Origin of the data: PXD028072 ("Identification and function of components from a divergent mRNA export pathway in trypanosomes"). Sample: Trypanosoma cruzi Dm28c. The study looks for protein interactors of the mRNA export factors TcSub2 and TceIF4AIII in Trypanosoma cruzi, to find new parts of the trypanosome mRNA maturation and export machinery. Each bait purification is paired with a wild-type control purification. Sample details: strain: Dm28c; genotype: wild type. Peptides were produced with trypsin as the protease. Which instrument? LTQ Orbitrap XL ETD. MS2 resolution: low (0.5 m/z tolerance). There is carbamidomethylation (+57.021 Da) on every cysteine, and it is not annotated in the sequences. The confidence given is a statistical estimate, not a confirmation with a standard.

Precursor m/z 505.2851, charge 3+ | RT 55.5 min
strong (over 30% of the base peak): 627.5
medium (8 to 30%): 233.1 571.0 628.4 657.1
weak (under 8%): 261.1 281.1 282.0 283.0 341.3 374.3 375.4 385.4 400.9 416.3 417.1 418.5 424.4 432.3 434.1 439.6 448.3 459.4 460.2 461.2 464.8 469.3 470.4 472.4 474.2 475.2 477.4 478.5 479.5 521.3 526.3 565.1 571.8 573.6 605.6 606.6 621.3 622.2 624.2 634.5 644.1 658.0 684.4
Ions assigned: a2 233.1, b2 261.1, y10++ 571.0, y11++ 627.5
Interpretation: FIIGEWEIGKPPK, near certain
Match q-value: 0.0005; From protein: Heat shock protein (TCDM_05266, V5DFF3); Residues: 478-490; Residues whose order the peaks leave open: F1-I2, G4-K13